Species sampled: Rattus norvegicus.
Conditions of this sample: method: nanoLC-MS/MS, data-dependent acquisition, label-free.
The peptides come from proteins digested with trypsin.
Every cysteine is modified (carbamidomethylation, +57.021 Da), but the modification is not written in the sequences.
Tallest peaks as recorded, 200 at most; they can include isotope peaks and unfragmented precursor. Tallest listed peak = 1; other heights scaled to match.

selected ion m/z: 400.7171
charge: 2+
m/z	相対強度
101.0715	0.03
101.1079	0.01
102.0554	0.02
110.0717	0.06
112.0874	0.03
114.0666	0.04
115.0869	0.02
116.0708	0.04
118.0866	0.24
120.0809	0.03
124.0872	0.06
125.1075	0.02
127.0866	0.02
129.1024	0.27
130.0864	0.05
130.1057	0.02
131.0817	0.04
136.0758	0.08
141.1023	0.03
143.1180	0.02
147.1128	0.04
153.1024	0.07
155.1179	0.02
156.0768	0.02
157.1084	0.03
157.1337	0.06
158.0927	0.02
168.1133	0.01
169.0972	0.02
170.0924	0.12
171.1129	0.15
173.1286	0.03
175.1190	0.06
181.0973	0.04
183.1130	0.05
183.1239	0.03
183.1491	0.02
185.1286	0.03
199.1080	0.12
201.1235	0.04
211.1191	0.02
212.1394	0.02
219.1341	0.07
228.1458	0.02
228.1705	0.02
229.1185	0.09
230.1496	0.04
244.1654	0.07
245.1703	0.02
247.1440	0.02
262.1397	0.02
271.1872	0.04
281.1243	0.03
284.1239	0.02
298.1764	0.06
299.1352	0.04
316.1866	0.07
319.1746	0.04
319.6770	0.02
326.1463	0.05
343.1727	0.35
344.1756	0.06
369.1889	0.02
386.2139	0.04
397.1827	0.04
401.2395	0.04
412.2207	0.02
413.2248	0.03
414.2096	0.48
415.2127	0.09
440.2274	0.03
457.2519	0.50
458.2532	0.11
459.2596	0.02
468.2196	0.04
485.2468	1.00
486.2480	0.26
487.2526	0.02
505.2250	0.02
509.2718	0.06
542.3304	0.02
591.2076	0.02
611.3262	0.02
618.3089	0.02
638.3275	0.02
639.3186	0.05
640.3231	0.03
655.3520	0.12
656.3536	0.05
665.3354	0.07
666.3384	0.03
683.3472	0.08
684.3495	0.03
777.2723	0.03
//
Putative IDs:
  RADAAPTV 0.99
PTMs: none | Theoretical neutral mass: 799.4188 Da | Bonds covered: 6 of 7 | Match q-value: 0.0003 | Termini: one end was not made by the enzyme | Stretches of unproven order: R1-A2
Annotated peaks:
immonium R-17: 112.0874
y1: 118.0866
internal AP-28: 141.1023
internal AP: 169.0972
internal PT-28: 171.1129
internal PT-18: 181.0973
internal PT: 199.1080
y2-18: 201.1235
b2-17: 211.1191
y2: 219.1341
b2: 228.1458
y3-18: 298.1764
y3: 316.1866
b3-17: 326.1463
b3: 343.1727
b3+i: 344.1756
a4: 386.2139
b4-17: 397.1827
b4: 414.2096
b4+i: 415.2127
a5: 457.2519
a5+i: 458.2532
a5+2i: 459.2596
b5-17: 468.2196
b5: 485.2468
b5+i: 486.2480
b5+2i: 487.2526
a7: 655.3520
a7+i: 656.3536
b7-18: 665.3354
b7-18+i: 666.3384
b7: 683.3472
b7+i: 684.3495